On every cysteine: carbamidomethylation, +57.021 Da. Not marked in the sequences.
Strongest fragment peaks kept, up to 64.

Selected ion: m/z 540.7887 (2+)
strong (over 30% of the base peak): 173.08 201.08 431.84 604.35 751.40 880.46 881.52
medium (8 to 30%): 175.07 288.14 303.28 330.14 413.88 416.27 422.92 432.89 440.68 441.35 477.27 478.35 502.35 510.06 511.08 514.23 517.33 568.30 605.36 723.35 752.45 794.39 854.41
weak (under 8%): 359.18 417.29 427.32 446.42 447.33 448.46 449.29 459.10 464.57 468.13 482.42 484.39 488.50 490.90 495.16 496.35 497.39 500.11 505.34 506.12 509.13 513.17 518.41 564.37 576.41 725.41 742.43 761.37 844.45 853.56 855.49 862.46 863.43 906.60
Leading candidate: SIEFSTLQR [confident, 99%]
Calculated monoisotopic mass: 1079.5611 Da
Share of listed intensity explained: 64%
Bond coverage: 7 of 8
Residues whose order the peaks leave open: S1-I2
Peak identities: [(173.08, "a2"), (175.07, "y1"), (201.08, "b2"), (303.28, "y2"), (330.14, "b3"), (416.27, "y3"), (417.29, "y3 isotope"), (431.84, "y7-H2O 2+"), (440.68, "y7 2+"), (449.29, "a4"), (477.27, "b4"), (478.35, "b4 isotope"), (517.33, "y4"), (518.41, "y4 isotope"), (564.37, "b5"), (604.35, "y5"), (605.36, "y5 isotope"), (751.40, "y6"), (752.45, "y6 isotope"), (862.46, "y7-H2O"), (880.46, "y7"), (881.52, "y7 isotope"), (906.60, "b8")]

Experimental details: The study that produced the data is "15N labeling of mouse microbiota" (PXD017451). Experimental condition: organism: Mus musculus gut microbiota; material: stool; treatment: 15N-labelled diet; mixture: labelled sample plus unlabelled day 0 reference. The proteins underwent trypsin digestion. Instrument: LTQ Orbitrap Elite (fragmentation by CID). The fragment scans are low resolution (about ±0.5 m/z).